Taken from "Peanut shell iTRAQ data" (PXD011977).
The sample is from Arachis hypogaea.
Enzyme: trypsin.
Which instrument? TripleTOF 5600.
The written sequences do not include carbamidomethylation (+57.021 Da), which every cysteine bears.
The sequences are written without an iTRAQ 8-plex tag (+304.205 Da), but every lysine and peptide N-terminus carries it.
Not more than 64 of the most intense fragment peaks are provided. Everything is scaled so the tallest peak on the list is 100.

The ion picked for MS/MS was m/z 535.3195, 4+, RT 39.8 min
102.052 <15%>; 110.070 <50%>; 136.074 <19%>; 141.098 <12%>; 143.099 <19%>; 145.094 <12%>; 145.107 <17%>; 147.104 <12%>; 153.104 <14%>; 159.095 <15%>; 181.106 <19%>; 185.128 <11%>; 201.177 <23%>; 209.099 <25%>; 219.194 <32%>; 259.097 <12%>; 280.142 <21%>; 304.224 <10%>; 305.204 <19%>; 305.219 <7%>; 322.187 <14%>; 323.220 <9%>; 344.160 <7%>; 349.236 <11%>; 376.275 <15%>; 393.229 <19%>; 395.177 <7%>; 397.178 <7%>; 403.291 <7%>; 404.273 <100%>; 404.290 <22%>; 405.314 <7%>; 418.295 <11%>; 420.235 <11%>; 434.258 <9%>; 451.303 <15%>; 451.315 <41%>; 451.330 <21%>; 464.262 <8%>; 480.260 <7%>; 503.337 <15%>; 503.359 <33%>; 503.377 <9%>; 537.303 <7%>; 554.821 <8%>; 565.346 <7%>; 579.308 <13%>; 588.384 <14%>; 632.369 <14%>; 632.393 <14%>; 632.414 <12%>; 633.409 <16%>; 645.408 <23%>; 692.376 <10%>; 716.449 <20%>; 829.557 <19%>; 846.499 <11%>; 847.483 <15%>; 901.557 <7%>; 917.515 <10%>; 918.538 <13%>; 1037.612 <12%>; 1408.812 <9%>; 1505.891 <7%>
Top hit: VVEVN[Deamidated]ALAHALAGHK (prob. 0.95)
Modified residues: deamidation on N5 | Chemical formula: C82[13C]14H160N26[15N]2O26 | Calculated mass: 2137.2469 Da | Precursor error: +0.9 ppm | Bonds covered: 11 of 14 | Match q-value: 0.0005 | Precursor neutral mass: 2137.249 Da
Peak identities:
102.052 <15%> (?); 110.070 <50%> (imm(H)); 136.074 <19%> (?); 141.098 <12%> (?); 143.099 <19%> (?); 145.094 <12%> (?); 145.107 <17%> (?); 147.104 <12%> (?); 153.104 <14%> (?); 159.095 <15%> (?); 181.106 <19%> (?); 185.128 <11%> (?); 201.177 <23%> (?); 209.099 <25%> (?); 219.194 <32%> (?); 259.097 <12%> (?); 280.142 <21%> (int. AHA); 304.224 <10%> (?); 305.204 <19%> (?); 305.219 <7%> (?); 322.187 <14%> (int. LAH); 323.220 <9%> (?); 344.160 <7%> (?); 349.236 <11%> (?); 376.275 <15%> (?); 393.229 <19%> (int. ALAH); 395.177 <7%> (?); 397.178 <7%> (?); 403.291 <7%> (?); 404.273 <100%> (?); 404.290 <22%> (b1); 405.314 <7%> (?); 418.295 <11%> (?); 420.235 <11%> (?); 434.258 <9%> (?); 451.303 <15%> (?); 451.315 <41%> (y1); 451.330 <21%> (?); 464.262 <8%> (?); 480.260 <7%> (?); 503.337 <15%> (?); 503.359 <33%> (b2); 503.377 <9%> (?); 537.303 <7%> (?); 554.821 <8%> (y8++); 565.346 <7%> (?); 579.308 <13%> (?); 588.384 <14%> (y2); 632.369 <14%> (?); 632.393 <14%> (b3); 632.414 <12%> (?); 633.409 <16%> (?); 645.408 <23%> (y3); 692.376 <10%> (?); 716.449 <20%> (y4); 829.557 <19%> (?); 846.499 <11%> (b5); 847.483 <15%> (?); 901.557 <7%> (?); 917.515 <10%> (b6); 918.538 <13%> (?); 1037.612 <12%> (y7); 1408.812 <9%> (?); 1505.891 <7%> (?)